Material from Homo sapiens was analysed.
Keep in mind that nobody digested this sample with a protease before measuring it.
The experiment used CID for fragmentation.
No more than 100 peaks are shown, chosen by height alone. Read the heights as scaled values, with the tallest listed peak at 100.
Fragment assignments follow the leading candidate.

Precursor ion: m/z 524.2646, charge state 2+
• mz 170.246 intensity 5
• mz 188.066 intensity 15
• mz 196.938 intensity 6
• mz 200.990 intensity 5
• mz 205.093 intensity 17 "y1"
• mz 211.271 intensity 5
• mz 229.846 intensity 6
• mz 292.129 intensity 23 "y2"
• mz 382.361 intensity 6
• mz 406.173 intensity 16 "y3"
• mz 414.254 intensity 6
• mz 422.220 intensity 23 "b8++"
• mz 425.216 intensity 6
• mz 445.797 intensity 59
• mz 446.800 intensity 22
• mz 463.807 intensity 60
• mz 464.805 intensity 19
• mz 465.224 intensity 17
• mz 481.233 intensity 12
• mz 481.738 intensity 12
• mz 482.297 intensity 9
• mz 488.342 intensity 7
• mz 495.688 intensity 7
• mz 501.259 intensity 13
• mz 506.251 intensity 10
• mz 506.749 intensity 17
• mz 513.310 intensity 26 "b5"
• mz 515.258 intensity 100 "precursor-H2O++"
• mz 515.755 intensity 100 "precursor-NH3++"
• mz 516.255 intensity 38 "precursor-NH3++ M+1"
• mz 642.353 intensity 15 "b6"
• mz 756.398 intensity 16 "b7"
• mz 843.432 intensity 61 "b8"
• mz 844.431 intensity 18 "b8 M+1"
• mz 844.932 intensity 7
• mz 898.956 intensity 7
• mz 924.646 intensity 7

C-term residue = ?
Tryptophan (W)

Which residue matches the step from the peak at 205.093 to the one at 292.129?
The distance between the peaks is 87.036, which fits the residue mass of serine (S), 87.032.

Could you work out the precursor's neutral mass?
1046.515 Da = 2 × (m/z − 1.00728).

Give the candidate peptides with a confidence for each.
RGISVENSW
Confidence in the match: 99%

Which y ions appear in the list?
y1, y2 and y3.

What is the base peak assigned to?
m/z 515.755, ion precursor-NH3++, the whole peptide after loss of ammonia.